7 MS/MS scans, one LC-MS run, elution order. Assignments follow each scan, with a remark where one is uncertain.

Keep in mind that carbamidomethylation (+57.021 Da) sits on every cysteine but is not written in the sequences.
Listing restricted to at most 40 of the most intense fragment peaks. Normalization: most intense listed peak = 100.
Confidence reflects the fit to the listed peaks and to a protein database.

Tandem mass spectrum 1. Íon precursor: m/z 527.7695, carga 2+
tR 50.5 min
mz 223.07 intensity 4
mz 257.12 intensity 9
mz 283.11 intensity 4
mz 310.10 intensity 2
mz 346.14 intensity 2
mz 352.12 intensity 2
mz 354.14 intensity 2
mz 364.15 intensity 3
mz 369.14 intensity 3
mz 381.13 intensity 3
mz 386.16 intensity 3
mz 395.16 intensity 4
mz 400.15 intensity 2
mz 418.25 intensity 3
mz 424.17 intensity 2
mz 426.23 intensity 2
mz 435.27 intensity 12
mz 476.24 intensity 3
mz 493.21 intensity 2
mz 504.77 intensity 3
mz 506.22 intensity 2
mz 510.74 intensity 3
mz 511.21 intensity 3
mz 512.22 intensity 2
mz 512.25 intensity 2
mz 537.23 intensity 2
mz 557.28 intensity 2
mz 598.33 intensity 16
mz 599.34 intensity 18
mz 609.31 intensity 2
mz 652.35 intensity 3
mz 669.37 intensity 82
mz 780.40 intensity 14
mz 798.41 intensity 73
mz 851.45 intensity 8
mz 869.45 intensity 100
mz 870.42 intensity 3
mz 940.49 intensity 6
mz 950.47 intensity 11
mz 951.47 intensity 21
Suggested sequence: NAAEAYFLR
Estimated probability: 99%
Molecular formula: C48H71N13O14; Source protein: Susd and RagB outer membrane lipoprotein (SAMN05444388_10227, A0A1M5IBB6)
Labelled peaks:
mz 223.07 intensity 4 unknown
mz 257.12 intensity 9 b3
mz 283.11 intensity 4 unknown
mz 310.10 intensity 2 unknown
mz 346.14 intensity 2 unknown
mz 352.12 intensity 2 unknown
mz 354.14 intensity 2 unknown
mz 364.15 intensity 3 internal EAY
mz 369.14 intensity 3 b4-NH3
mz 381.13 intensity 3 unknown
mz 386.16 intensity 3 b4
mz 395.16 intensity 4 unknown
mz 400.15 intensity 2 unknown
mz 418.25 intensity 3 y3-NH3
mz 424.17 intensity 2 unknown
mz 426.23 intensity 2 y7-H2O²⁺
mz 435.27 intensity 12 y3
mz 476.24 intensity 3 unknown
mz 493.21 intensity 2 unknown
mz 504.77 intensity 3 unknown
mz 506.22 intensity 2 unknown
mz 510.74 intensity 3 unknown
mz 511.21 intensity 3 unknown
mz 512.22 intensity 2 unknown
mz 512.25 intensity 2 unknown
mz 537.23 intensity 2 unknown
mz 557.28 intensity 2 unknown
mz 598.33 intensity 16 y4
mz 599.34 intensity 18 unknown
mz 609.31 intensity 2 unknown
mz 652.35 intensity 3 y5-NH3
mz 669.37 intensity 82 y5
mz 780.40 intensity 14 y6-H2O
mz 798.41 intensity 73 y6
mz 851.45 intensity 8 y7-H2O
mz 869.45 intensity 100 y7
mz 870.42 intensity 3 unknown
mz 940.49 intensity 6 y8
mz 950.47 intensity 11 unknown
mz 951.47 intensity 21 unknown

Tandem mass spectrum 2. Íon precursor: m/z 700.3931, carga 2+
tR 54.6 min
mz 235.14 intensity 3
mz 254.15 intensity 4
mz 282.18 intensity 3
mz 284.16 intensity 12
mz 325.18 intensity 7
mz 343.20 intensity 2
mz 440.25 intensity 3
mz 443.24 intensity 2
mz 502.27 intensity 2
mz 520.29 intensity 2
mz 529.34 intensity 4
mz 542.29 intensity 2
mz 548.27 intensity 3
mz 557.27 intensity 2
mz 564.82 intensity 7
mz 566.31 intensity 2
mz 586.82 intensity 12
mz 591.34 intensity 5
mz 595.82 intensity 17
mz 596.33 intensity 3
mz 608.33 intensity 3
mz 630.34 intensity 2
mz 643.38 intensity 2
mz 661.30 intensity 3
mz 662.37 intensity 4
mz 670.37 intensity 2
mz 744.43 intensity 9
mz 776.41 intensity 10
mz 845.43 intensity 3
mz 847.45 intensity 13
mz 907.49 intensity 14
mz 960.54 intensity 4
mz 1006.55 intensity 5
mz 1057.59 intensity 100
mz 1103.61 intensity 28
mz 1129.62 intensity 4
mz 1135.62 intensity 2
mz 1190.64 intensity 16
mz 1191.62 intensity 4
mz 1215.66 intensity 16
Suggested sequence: AISAPIANAETLTK
Estimated probability: 99%
Molecular formula: C61H106N16O21; Source protein: Elongation factor Ts (tsf, A5FJI4)
Labelled peaks:
mz 235.14 intensity 3 unknown
mz 254.15 intensity 4 b3-H2O
mz 282.18 intensity 3 unknown
mz 284.16 intensity 12 unknown
mz 325.18 intensity 7 b4-H2O
mz 343.20 intensity 2 b4
mz 440.25 intensity 3 b5
mz 443.24 intensity 2 unknown
mz 502.27 intensity 2 unknown
mz 520.29 intensity 2 y10-H2O²⁺
mz 529.34 intensity 4 unknown
mz 542.29 intensity 2 unknown
mz 548.27 intensity 3 unknown
mz 557.27 intensity 2 unknown
mz 564.82 intensity 7 y11²⁺
mz 566.31 intensity 2 unknown
mz 586.82 intensity 12 unknown
mz 591.34 intensity 5 y5
mz 595.82 intensity 17 unknown
mz 596.33 intensity 3 unknown
mz 608.33 intensity 3 y12²⁺
mz 630.34 intensity 2 unknown
mz 643.38 intensity 2 unknown
mz 661.30 intensity 3 unknown
mz 662.37 intensity 4 y6
mz 670.37 intensity 2 unknown
mz 744.43 intensity 9 unknown
mz 776.41 intensity 10 y7
mz 845.43 intensity 3 unknown
mz 847.45 intensity 13 y8
mz 907.49 intensity 14 unknown
mz 960.54 intensity 4 y9
mz 1006.55 intensity 5 unknown
mz 1057.59 intensity 100 y10
mz 1103.61 intensity 28 unknown
mz 1129.62 intensity 4 unknown
mz 1135.62 intensity 2 b12-NH3
mz 1190.64 intensity 16 unknown
mz 1191.62 intensity 4 unknown
mz 1215.66 intensity 16 y12

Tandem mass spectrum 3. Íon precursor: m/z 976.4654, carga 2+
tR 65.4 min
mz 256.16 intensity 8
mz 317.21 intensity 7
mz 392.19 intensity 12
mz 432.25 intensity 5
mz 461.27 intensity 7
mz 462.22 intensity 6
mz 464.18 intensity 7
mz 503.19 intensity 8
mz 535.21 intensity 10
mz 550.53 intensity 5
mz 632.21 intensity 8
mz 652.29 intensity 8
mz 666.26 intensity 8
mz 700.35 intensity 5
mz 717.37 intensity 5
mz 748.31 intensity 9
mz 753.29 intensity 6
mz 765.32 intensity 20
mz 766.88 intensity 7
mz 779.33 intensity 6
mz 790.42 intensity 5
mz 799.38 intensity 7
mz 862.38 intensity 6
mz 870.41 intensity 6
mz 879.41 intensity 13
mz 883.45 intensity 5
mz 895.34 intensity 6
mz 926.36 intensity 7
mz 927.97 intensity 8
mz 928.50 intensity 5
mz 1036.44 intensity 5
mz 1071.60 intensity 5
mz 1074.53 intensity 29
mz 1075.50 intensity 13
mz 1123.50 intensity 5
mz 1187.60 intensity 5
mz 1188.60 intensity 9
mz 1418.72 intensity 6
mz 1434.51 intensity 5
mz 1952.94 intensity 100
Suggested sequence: ANAYDMVLN[Deamidated]GNEIGGGSIR
Estimated probability: 60%
Close rivals: ANAYDMVLNGN[Deamidated]EIGGGSIR, probability 20%
Labelled peaks (first sequence):
mz 256.16 intensity 8 unknown
mz 317.21 intensity 7 unknown
mz 392.19 intensity 12 unknown
mz 432.25 intensity 5 y4
mz 461.27 intensity 7 unknown
mz 462.22 intensity 6 unknown
mz 464.18 intensity 7 unknown
mz 503.19 intensity 8 unknown
mz 535.21 intensity 10 b5
mz 550.53 intensity 5 unknown
mz 632.21 intensity 8 unknown
mz 652.29 intensity 8 unknown
mz 666.26 intensity 8 b6
mz 700.35 intensity 5 y14-H2O²⁺
mz 717.37 intensity 5 unknown
mz 748.31 intensity 9 b7-NH3
mz 753.29 intensity 6 unknown
mz 765.32 intensity 20 b7
mz 766.88 intensity 7 y15²⁺
mz 779.33 intensity 6 unknown
mz 790.42 intensity 5 unknown
mz 799.38 intensity 7 unknown
mz 862.38 intensity 6 unknown
mz 870.41 intensity 6 unknown
mz 879.41 intensity 13 unknown
mz 883.45 intensity 5 unknown
mz 895.34 intensity 6 unknown
mz 926.36 intensity 7 unknown
mz 927.97 intensity 8 unknown
mz 928.50 intensity 5 unknown
mz 1036.44 intensity 5 unknown
mz 1071.60 intensity 5 unknown
mz 1074.53 intensity 29 y11
mz 1075.50 intensity 13 unknown
mz 1123.50 intensity 5 unknown
mz 1187.60 intensity 5 y12
mz 1188.60 intensity 9 unknown
mz 1418.72 intensity 6 unknown
mz 1434.51 intensity 5 unknown
mz 1952.94 intensity 100 unknown

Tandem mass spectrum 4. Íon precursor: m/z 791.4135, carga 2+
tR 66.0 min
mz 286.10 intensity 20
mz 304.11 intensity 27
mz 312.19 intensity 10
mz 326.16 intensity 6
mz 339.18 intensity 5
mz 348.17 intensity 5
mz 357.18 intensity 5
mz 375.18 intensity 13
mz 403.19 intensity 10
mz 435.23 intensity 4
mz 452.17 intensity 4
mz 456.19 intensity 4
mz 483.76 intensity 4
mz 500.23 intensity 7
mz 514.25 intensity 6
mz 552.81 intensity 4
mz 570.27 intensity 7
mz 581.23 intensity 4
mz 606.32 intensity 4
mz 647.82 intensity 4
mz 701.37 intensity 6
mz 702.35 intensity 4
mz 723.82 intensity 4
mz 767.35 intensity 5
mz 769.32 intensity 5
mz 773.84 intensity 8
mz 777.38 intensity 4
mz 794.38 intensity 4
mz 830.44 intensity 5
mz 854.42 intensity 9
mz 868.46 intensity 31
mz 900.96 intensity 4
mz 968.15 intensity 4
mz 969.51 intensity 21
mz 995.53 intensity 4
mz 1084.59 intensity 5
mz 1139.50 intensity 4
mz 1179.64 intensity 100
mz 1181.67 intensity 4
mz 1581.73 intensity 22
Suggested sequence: TSDVPITPAGVYSFK
Estimated probability: 90%
Molecular formula: C73H112N16O23; Source protein: Outer membrane protein beta-barrel domain-containing protein (Fjoh_1311, A5FKD0)
Labelled peaks:
mz 286.10 intensity 20 b3-H2O
mz 304.11 intensity 27 b3
mz 312.19 intensity 10 internal PIT
mz 326.16 intensity 6 unknown
mz 339.18 intensity 5 unknown
mz 348.17 intensity 5 unknown
mz 357.18 intensity 5 unknown
mz 375.18 intensity 13 unknown
mz 403.19 intensity 10 b4
mz 435.23 intensity 4 unknown
mz 452.17 intensity 4 unknown
mz 456.19 intensity 4 unknown
mz 483.76 intensity 4 unknown
mz 500.23 intensity 7 b5
mz 514.25 intensity 6 unknown
mz 552.81 intensity 4 unknown
mz 570.27 intensity 7 unknown
mz 581.23 intensity 4 unknown
mz 606.32 intensity 4 unknown
mz 647.82 intensity 4 unknown
mz 701.37 intensity 6 unknown
mz 702.35 intensity 4 unknown
mz 723.82 intensity 4 unknown
mz 767.35 intensity 5 unknown
mz 769.32 intensity 5 unknown
mz 773.84 intensity 8 unknown
mz 777.38 intensity 4 unknown
mz 794.38 intensity 4 unknown
mz 830.44 intensity 5 unknown
mz 854.42 intensity 9 unknown
mz 868.46 intensity 31 y8
mz 900.96 intensity 4 unknown
mz 968.15 intensity 4 unknown
mz 969.51 intensity 21 y9
mz 995.53 intensity 4 unknown
mz 1084.59 intensity 5 unknown
mz 1139.50 intensity 4 unknown
mz 1179.64 intensity 100 y11
mz 1181.67 intensity 4 unknown
mz 1581.73 intensity 22 unknown

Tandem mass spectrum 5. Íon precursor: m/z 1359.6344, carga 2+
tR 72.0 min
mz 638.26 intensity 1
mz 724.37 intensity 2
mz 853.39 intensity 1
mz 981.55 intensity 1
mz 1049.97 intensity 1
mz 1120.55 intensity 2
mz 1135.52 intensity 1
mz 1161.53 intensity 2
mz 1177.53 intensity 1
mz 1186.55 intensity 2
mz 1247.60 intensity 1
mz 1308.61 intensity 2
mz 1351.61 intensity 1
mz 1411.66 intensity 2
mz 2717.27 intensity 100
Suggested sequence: LYAQQWTEVQYPQETQ[Deamidated]YDLTGR
Estimated probability: 25%
Close rivals: LYAQQWTEVQYPQ[Deamidated]ETQYDLTGR, probability 20%
Labelled peaks (first sequence):
mz 638.26 intensity 1 unknown
mz 724.37 intensity 2 y6
mz 853.39 intensity 1 unknown
mz 981.55 intensity 1 unknown
mz 1049.97 intensity 1 unknown
mz 1120.55 intensity 2 unknown
mz 1135.52 intensity 1 unknown
mz 1161.53 intensity 2 unknown
mz 1177.53 intensity 1 y19-NH3²⁺
mz 1186.55 intensity 2 unknown
mz 1247.60 intensity 1 b10
mz 1308.61 intensity 2 y11
mz 1351.61 intensity 1 unknown
mz 1411.66 intensity 2 unknown
mz 2717.27 intensity 100 unknown

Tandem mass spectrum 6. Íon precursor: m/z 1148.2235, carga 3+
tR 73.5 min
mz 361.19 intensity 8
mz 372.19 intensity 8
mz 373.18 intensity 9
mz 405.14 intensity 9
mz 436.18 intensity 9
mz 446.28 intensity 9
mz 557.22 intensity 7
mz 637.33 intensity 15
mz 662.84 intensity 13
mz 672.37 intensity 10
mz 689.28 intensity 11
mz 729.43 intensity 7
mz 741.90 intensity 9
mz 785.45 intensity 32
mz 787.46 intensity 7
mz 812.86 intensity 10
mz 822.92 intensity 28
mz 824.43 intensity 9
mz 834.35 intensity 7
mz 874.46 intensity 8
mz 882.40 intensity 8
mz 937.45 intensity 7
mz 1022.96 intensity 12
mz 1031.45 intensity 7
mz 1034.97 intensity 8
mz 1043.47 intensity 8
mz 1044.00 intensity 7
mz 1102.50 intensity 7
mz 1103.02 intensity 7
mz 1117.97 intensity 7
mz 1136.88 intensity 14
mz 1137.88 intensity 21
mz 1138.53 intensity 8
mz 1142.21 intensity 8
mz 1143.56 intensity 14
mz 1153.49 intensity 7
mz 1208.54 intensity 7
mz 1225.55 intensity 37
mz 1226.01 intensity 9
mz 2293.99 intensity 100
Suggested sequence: LPVYAQLPSDASVGTYVGGGN[Deamidated]GLSNSDANSQGFAK
Estimated probability: 45%
Close rivals: LPVYAQLPSDASVGTYVGGGNGLSNSDANSQGFAK via the M+1 peak, probability 5%
Labelled peaks (first sequence):
mz 361.19 intensity 8 unknown
mz 372.19 intensity 8 internal GLSN
mz 373.18 intensity 9 unknown
mz 405.14 intensity 9 unknown
mz 436.18 intensity 9 unknown
mz 446.28 intensity 9 unknown
mz 557.22 intensity 7 unknown
mz 637.33 intensity 15 y6
mz 662.84 intensity 13 unknown
mz 672.37 intensity 10 b6
mz 689.28 intensity 11 unknown
mz 729.43 intensity 7 unknown
mz 741.90 intensity 9 unknown
mz 785.45 intensity 32 b7
mz 787.46 intensity 7 unknown
mz 812.86 intensity 10 y17²⁺
mz 822.92 intensity 28 unknown
mz 824.43 intensity 9 unknown
mz 834.35 intensity 7 unknown
mz 874.46 intensity 8 unknown
mz 882.40 intensity 8 y19-NH3²⁺
mz 937.45 intensity 7 y9
mz 1022.96 intensity 12 y21²⁺
mz 1031.45 intensity 7 unknown
mz 1034.97 intensity 8 unknown
mz 1043.47 intensity 8 unknown
mz 1044.00 intensity 7 unknown
mz 1102.50 intensity 7 unknown
mz 1103.02 intensity 7 unknown
mz 1117.97 intensity 7 unknown
mz 1136.88 intensity 14 unknown
mz 1137.88 intensity 21 unknown
mz 1138.53 intensity 8 y11
mz 1142.21 intensity 8 prec-H2O³⁺
mz 1143.56 intensity 14 unknown
mz 1153.49 intensity 7 unknown
mz 1208.54 intensity 7 y12-NH3
mz 1225.55 intensity 37 y12
mz 1226.01 intensity 9 unknown
mz 2293.99 intensity 100 unknown

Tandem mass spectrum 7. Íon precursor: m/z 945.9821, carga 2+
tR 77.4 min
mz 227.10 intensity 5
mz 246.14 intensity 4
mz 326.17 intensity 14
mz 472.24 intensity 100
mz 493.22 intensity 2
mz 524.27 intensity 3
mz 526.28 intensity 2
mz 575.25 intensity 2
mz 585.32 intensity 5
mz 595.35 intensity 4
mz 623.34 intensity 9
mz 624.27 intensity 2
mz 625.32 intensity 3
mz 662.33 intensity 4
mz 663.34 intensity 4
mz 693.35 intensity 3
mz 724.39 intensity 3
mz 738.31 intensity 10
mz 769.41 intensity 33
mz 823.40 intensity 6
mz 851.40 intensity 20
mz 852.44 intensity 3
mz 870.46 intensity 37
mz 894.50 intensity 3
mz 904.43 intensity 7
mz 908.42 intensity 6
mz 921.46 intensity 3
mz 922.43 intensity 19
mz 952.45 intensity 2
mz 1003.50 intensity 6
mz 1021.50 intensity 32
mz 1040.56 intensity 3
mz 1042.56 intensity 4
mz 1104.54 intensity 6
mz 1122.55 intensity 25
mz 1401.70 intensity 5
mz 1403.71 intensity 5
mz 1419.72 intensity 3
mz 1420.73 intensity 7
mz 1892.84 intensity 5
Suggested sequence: YITDMGGIAVTPSIPEVQ
Estimated probability: 99%
Molecular formula: C84H135N19O28S; Source protein: Ferritin (SAMN05444388_109126, A0A1M5S586)
Labelled peaks:
mz 227.10 intensity 5 internal PE
mz 246.14 intensity 4 y2
mz 326.17 intensity 14 internal PEV
mz 472.24 intensity 100 y4
mz 493.22 intensity 2 unknown
mz 524.27 intensity 3 internal PSIPE
mz 526.28 intensity 2 unknown
mz 575.25 intensity 2 unknown
mz 585.32 intensity 5 y5
mz 595.35 intensity 4 unknown
mz 623.34 intensity 9 internal PSIPEV
mz 624.27 intensity 2 b5
mz 625.32 intensity 3 unknown
mz 662.33 intensity 4 unknown
mz 663.34 intensity 4 unknown
mz 693.35 intensity 3 unknown
mz 724.39 intensity 3 unknown
mz 738.31 intensity 10 b7
mz 769.41 intensity 33 y7
mz 823.40 intensity 6 a8
mz 851.40 intensity 20 b8
mz 852.44 intensity 3 y8-H2O
mz 870.46 intensity 37 y8
mz 894.50 intensity 3 unknown
mz 904.43 intensity 7 b9-H2O
mz 908.42 intensity 6 unknown
mz 921.46 intensity 3 unknown
mz 922.43 intensity 19 b9
mz 952.45 intensity 2 unknown
mz 1003.50 intensity 6 b10-H2O
mz 1021.50 intensity 32 b10
mz 1040.56 intensity 3 y10
mz 1042.56 intensity 4 unknown
mz 1104.54 intensity 6 b11-H2O
mz 1122.55 intensity 25 b11
mz 1401.70 intensity 5 b14-H2O
mz 1403.71 intensity 5 unknown
mz 1419.72 intensity 3 b14
mz 1420.73 intensity 7 unknown
mz 1892.84 intensity 5 unknown

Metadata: The sample derives from Flavobacterium johnsoniae. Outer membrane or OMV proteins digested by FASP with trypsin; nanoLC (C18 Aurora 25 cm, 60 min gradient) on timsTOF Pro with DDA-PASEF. Proteins were subjected to digestion with trypsin. Instrument for these spectra: timsTOF Pro.